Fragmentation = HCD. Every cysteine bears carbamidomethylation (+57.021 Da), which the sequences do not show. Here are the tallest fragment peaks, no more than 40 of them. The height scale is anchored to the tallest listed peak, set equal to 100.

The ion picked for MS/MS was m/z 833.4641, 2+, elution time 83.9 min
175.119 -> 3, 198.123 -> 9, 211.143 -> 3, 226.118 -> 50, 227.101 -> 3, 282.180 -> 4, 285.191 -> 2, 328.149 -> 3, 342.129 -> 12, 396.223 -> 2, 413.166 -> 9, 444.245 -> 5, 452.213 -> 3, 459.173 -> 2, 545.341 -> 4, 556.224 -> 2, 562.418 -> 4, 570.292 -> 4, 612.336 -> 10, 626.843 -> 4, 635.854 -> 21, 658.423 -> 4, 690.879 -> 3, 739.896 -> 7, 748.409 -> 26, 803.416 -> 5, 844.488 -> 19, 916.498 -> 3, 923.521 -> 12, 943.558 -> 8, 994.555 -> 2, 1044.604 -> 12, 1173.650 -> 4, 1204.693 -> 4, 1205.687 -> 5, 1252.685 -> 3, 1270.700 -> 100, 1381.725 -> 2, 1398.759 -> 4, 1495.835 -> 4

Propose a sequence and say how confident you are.
1) GLPQPETVGQ(+0.98)LGTVLR - very high

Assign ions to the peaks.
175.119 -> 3 y(1), 198.123 -> 9 int(PQ-28), 211.143 -> 3 int(LP), 226.118 -> 50 int(PQ), 227.101 -> 3 int(PE), 282.180 -> 4 unknown, 285.191 -> 2 unknown, 328.149 -> 3 int(PET), 342.129 -> 12 unknown, 396.223 -> 2 b(4), 413.166 -> 9 unknown, 444.245 -> 5 unknown, 452.213 -> 3 int(PQPE), 459.173 -> 2 unknown, 545.341 -> 4 y(5), 556.224 -> 2 unknown, 562.418 -> 4 unknown, 570.292 -> 4 unknown, 612.336 -> 10 unknown, 626.843 -> 4 y(12)-18(2+), 635.854 -> 21 y(12)(2+), 658.423 -> 4 y(6), 690.879 -> 3 y(13)-18(2+), 739.896 -> 7 y(14)-17(2+), 748.409 -> 26 y(14)(2+), 803.416 -> 5 unknown, 844.488 -> 19 y(8), 916.498 -> 3 unknown, 923.521 -> 12 unknown, 943.558 -> 8 y(9), 994.555 -> 2 unknown, 1044.604 -> 12 y(10), 1173.650 -> 4 y(11), 1204.693 -> 4 unknown, 1205.687 -> 5 unknown, 1252.685 -> 3 y(12)-18, 1270.700 -> 100 y(12), 1381.725 -> 2 y(13)-17, 1398.759 -> 4 y(13), 1495.835 -> 4 unknown

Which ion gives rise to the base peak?
The ion y(12) gives the peak at m/z 1270.700; it corresponds to the last 12 residues (PETVGQLGTVLR), charge 1+.